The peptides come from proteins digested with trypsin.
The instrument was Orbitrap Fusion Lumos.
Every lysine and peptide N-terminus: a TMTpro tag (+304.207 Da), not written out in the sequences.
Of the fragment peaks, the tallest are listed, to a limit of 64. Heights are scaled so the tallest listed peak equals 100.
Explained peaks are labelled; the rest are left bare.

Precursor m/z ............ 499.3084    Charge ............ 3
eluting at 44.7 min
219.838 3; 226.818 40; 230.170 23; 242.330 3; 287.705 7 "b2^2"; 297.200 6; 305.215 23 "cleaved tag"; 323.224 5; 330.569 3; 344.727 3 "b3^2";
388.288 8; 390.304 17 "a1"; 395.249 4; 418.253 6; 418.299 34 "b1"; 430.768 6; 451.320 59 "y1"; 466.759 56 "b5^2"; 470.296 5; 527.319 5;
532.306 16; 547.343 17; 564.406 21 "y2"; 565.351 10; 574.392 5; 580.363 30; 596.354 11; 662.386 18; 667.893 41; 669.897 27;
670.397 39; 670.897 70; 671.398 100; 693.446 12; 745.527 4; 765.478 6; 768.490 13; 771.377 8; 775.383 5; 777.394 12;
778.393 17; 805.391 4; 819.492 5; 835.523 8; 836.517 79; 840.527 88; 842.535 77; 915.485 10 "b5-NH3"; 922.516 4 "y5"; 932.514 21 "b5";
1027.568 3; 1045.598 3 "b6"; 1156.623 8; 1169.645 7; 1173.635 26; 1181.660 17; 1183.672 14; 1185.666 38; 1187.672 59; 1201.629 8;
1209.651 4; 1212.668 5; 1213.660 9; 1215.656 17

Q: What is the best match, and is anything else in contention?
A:
#1 LRNEDIK (95%)